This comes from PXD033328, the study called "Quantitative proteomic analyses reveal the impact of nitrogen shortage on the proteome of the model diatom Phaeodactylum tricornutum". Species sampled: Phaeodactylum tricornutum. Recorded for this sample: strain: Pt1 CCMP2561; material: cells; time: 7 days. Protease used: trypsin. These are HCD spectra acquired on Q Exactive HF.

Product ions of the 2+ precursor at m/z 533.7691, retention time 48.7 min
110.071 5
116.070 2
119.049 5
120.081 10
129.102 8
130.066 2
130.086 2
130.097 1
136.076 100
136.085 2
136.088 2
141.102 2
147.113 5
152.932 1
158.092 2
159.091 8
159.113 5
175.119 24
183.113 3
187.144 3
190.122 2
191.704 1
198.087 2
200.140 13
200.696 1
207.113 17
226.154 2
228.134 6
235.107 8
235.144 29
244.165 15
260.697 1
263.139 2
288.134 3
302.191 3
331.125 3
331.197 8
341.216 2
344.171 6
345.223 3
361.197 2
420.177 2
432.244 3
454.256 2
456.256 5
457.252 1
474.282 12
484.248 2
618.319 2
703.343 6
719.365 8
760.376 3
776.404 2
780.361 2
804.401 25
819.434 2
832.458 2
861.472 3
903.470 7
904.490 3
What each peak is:
175.119 y1
361.197 y2
474.282 y3
804.401 y6
903.470 y7
263.139 b2
158.092 y1-NH3
344.171 y2-NH3
457.252 y3-NH3
235.144 a2
331.125 int. TND
136.076 imm(Y)
159.091 imm(W)
Matches:
1. YVTNDLWR, high
PTMs: none
Theoretical neutral mass: 1065.5243 Da
Share of listed intensity explained: 54%
Bonds covered: 5 of 7
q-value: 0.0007
From protein: Kelch repeat protein (PTTT1_LOCUS42224, A0A8J9XAU0)
Protein positions: 55-62
Organism: Phaeodactylum tricornutum